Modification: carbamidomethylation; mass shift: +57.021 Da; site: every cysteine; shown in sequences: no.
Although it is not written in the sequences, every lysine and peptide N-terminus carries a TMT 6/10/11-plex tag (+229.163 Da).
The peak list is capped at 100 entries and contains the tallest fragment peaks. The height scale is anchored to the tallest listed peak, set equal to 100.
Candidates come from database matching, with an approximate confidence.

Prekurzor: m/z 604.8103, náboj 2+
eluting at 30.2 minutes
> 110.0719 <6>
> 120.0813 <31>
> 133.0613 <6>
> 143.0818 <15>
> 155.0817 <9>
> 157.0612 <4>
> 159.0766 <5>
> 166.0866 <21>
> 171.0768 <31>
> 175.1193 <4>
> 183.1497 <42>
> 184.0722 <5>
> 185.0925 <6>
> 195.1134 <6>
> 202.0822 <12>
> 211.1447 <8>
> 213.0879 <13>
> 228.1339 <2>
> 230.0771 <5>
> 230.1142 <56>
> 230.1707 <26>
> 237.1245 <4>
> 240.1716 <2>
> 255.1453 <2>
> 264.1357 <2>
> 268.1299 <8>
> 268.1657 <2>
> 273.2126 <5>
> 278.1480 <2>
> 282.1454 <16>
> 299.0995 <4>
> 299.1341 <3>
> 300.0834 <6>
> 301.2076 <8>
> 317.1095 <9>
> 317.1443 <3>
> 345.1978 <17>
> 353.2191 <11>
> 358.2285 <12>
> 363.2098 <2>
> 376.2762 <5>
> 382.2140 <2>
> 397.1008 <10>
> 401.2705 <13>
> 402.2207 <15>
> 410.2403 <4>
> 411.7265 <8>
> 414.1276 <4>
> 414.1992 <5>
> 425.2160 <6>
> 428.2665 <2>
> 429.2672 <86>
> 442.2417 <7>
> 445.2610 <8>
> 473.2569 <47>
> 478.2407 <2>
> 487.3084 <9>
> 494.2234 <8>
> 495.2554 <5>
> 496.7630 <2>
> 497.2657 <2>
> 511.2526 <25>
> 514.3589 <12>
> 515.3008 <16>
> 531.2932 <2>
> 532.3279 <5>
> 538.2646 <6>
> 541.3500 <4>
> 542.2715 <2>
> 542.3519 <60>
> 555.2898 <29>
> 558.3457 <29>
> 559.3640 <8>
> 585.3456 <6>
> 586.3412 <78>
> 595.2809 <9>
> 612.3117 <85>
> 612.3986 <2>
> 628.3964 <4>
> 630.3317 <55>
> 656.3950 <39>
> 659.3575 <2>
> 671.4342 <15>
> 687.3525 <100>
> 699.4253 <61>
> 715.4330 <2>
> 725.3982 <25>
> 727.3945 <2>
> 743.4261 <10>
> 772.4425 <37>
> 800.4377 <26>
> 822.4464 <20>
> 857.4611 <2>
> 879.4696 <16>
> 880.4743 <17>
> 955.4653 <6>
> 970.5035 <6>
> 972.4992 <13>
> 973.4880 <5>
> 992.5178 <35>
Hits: {"AGALNSNDAF": "99%"}
Mods: only the fixed ones | Error: +2.0 ppm | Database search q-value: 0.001 | Order not shown by the fragments: N7-D8
Interpreted peaks: 120.0813 [immonium F], 166.0866 [y1], 230.1707 [tag ion], 237.1245 [y2], 273.2126 [a1], 301.2076 [b1], 358.2285 [b2], 401.2705 [a3], 429.2672 [b3], 514.3589 [a4], 542.3519 [b4], 628.3964 [a5], 656.3950 [b5], 715.4330 [a6], 743.4261 [b6], 955.4653 [b8-NH3], 972.4992 [b8]

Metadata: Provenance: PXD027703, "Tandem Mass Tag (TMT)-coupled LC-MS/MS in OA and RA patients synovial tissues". The sample originates from Homo sapiens. Protease for the digest: trypsin. Spectra were recorded on Q Exactive using HCD fragmentation.